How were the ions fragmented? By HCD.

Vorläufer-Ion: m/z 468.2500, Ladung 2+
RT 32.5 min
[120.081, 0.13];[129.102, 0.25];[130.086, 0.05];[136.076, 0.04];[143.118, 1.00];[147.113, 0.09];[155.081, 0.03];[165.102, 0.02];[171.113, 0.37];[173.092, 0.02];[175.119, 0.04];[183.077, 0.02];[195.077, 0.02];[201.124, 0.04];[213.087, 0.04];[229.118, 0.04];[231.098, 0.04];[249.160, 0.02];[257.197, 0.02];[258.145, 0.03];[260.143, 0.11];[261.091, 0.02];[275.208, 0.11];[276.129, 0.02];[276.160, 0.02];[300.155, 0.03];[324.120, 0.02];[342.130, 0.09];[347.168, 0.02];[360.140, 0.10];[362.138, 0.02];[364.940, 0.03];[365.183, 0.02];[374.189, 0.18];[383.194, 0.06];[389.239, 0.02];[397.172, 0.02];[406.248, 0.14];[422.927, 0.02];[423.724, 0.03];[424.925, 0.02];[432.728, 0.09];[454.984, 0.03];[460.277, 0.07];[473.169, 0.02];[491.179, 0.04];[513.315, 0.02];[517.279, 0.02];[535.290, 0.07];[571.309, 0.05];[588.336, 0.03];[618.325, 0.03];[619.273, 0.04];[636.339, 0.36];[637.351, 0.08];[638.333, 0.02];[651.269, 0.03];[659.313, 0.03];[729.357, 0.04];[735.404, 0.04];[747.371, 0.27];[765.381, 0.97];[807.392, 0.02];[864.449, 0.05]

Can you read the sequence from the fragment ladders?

A neutral mass of 934.485 Da follows from the precursor at m/z 468.2500 with charge 2+.

y ions: C-terminus first, starting mass water plus a proton (19.018):
y1 147.113: +128.095 = K
y2 275.208: +128.095 = K
y3 406.248: +131.040 = M
y4 535.290: +129.042 = E
y5 636.339: +101.049 = T
y6 765.381: +129.042 = E
y7 864.449: +99.068 = V
From the final y ion to the whole peptide (MH+): 71.04 = A

In the b series, reading runs from the N-terminus and begins at a proton (1.007):
b2 171.113: +170.106 = a gap that could be A + V, or G + L/I
b3 300.155: +129.042 = E

matched_peptide = AVETEMKK; calculated_mass = 934.479 Da.

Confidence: 0.99
Marked peaks: 129.102 -> y1-H2O, 130.086 -> y1-NH3, 143.118 -> a2, 147.113 -> y1, 171.113 -> b2, 201.124 -> internal VE-CO, 213.087 -> internal ET-H2O, 229.118 -> internal VE, 231.098 -> internal ET, 257.197 -> y2-H2O, 260.143 -> internal MK, 261.091 -> internal EM, 275.208 -> y2, 300.155 -> b3, 342.130 -> internal ETE-H2O, 360.140 -> internal ETE, 362.138 -> internal TEM, 374.189 -> y6-H2O++, 383.194 -> y6++, 406.248 -> y3, 423.724 -> y7-H2O++, 432.728 -> y7++, 491.179 -> internal ETEM, 517.279 -> y4-H2O, 535.290 -> y4, 618.325 -> y5-H2O, 636.339 -> y5, 747.371 -> y6-H2O, 765.381 -> y6, 864.449 -> y7